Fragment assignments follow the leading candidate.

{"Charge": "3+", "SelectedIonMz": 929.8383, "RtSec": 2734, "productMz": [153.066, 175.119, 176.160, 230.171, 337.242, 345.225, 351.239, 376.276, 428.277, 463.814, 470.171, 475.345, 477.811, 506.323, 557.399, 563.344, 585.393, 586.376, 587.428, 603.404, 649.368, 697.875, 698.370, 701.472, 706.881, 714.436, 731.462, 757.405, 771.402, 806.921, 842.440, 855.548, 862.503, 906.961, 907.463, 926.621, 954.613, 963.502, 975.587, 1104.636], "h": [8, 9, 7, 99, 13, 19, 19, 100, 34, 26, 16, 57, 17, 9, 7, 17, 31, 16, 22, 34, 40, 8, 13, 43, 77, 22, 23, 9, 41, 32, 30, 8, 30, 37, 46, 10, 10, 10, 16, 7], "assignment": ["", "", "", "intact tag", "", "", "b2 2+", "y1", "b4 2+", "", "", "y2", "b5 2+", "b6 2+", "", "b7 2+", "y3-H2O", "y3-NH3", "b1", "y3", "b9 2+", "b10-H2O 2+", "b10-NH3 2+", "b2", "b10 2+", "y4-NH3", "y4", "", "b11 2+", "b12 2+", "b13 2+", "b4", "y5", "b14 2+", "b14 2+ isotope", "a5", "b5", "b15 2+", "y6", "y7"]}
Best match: [+229.1629]-K[+229.1629]NPGVGNGDDEAAELMQQVK[+229.1629] [99%]
PTMs: a TMT 6/10/11-plex tag on the N-terminus, a TMT 6/10/11-plex tag on K1 and a TMT 6/10/11-plex tag on K20
Mass error: +3.2 ppm
Matched intensity: 89%
Bond coverage: 17 of 19
Protein: Microtubule-associated protein RP/EB family member 1 (Mapre1, Q61166)
Location: 182-201
Protein's organism: Mus musculus
Precursor neutral mass: 2786.493 Da
Residues whose order the peaks leave open: P3-G4, G8-D9

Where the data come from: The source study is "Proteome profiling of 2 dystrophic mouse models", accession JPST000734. The sample under study is from Mus musculus. Experimental condition: strain: C57BL/6 background; material: tibialis anterior muscle; health: mixed: healthy and Duchenne muscular dystrophy models; time: 16 weeks of age; multiplexed genotypes: wild type, mdx, mdx52 (3 mice each); fraction: IEF fraction 45. Protease for the digest: trypsin. The instrument was Q Exactive, and the fragmentation method was HCD.